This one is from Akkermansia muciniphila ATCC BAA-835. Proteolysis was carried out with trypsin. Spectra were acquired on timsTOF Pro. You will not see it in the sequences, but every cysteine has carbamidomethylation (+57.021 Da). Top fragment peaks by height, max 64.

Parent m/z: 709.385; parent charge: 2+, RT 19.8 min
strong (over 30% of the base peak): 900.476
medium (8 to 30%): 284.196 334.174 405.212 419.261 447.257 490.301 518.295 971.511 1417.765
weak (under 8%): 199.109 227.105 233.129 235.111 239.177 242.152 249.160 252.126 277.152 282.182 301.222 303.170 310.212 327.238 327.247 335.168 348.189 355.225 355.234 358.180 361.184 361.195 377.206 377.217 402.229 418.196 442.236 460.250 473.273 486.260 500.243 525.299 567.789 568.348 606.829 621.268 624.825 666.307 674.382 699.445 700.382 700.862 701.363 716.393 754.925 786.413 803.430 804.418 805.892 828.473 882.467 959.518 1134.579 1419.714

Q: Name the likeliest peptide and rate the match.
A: LGLYAPETLVEGR (very strong, 99%)

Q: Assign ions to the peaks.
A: 900.476 -> y8, 971.511 -> y9, 518.295 -> b5, 405.212 -> int(GLYA), 1417.765 -> prec, 490.301 -> a5, 334.174 -> int(GLY), 447.257 -> b4, 284.196 -> b3, 419.261 -> a4, 1134.579 -> y10, 674.382 -> y6, 460.250 -> y4, 486.260 -> y9^2, 567.789 -> y10^2, 361.184 -> y3, 700.382 -> prec-H2O^2, 348.189 -> int(LYA), 277.152 -> int(LY), 882.467 -> y8-H2O, 803.430 -> y7, 249.160 -> int(LY-CO), 442.236 -> y4-H2O

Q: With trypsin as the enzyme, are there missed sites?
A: Count: 0.

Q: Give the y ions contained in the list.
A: y3, y4, y6, y7, y8, y9 and y10.